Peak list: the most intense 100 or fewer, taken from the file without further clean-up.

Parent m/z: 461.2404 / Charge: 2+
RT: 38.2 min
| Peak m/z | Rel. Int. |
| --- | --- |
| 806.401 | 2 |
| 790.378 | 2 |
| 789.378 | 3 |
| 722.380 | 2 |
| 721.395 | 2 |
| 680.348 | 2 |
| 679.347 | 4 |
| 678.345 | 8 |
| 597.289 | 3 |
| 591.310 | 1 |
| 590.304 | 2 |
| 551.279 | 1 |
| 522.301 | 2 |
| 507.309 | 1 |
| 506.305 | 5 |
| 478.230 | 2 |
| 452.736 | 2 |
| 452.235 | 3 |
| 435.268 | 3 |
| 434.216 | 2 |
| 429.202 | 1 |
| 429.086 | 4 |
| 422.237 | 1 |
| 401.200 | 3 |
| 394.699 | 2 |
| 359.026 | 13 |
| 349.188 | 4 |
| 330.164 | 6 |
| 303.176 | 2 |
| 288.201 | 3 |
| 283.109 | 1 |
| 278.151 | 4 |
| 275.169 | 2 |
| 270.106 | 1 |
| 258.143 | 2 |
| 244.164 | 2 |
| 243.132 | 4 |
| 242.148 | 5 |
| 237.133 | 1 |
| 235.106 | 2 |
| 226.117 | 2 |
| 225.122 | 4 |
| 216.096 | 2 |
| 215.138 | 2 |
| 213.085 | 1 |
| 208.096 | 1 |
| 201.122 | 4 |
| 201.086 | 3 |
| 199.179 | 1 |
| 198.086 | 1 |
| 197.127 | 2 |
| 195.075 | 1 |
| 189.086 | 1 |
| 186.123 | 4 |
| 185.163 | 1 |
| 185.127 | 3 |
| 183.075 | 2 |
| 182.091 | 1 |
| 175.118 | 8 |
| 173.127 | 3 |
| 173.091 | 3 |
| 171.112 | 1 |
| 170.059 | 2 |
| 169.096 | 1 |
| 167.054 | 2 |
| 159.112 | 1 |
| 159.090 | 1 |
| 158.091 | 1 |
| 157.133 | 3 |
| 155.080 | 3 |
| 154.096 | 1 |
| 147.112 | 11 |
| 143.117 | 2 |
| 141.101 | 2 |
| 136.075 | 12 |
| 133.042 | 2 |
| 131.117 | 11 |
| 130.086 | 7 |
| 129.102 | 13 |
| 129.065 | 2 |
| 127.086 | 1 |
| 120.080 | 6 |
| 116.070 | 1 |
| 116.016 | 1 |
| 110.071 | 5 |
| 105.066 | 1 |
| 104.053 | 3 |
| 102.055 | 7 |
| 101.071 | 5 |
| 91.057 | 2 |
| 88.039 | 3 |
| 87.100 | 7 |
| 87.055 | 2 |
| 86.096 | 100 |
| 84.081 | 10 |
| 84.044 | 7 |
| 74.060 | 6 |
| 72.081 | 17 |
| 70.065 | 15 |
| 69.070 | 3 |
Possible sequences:
1. QAAESFIR (leaning, 80%)
Peak labels:
immonium E-H2O 84.04
immonium L/I 86.10
immonium L/I isotope 87.10
a1 101.07
immonium E 102.06
immonium F 120.08
y1-NH3 158.09
y1 175.12
b2-H2O 182.09
b2-NH3 183.08
y2 288.20
y3 435.27
precursor-H2O++ 452.24
precursor-H2O++ isotope 452.74
y4 522.30
y6 722.38

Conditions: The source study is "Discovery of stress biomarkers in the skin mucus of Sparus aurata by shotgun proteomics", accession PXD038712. Species of origin: Sparus aurata. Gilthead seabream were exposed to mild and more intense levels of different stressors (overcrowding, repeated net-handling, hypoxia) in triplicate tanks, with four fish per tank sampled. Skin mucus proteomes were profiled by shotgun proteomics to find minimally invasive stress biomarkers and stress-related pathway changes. Conditions of this sample: material: skin mucus; treatment: hypoxia. The peptides result from digestion with trypsin. Run on Q Exactive.